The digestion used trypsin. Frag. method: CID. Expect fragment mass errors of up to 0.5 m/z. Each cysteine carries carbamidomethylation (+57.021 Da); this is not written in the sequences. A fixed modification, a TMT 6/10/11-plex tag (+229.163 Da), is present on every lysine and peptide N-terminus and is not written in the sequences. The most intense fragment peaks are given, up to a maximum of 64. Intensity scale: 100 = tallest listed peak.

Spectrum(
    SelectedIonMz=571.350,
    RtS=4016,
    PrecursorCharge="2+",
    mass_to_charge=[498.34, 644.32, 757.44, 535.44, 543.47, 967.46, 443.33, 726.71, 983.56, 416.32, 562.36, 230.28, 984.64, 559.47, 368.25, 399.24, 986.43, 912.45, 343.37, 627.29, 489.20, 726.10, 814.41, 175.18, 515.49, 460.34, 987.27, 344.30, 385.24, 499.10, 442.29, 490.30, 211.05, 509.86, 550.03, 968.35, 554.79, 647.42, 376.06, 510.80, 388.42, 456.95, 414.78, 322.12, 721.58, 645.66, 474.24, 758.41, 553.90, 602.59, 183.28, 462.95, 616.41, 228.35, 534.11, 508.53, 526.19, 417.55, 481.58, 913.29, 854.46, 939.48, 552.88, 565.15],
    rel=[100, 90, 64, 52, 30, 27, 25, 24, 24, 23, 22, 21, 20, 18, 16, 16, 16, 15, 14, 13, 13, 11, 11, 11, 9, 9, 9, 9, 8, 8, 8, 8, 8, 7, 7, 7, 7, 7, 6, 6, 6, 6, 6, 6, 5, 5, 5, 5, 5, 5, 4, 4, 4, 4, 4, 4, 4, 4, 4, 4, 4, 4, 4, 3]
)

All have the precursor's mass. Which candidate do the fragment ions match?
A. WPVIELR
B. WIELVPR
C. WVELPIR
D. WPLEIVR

The answer is WVELPIR, option C. Matching b and y ions: 6 for A, 4 for B, 11 for C and 4 for D.

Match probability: 98%
Ions assigned: 175.18 -> y1, 385.24 -> y3, 498.34 -> y4, 627.29 -> y5, 416.32 -> b1, 515.49 -> b2, 644.32 -> b3, 757.44 -> b4, 854.46 -> b5, 967.46 -> b6, 368.25 -> y3-NH3, 616.41 -> a3, 562.36 -> p-H2O++, 758.41 -> b4 isotope, 968.35 -> b6 isotope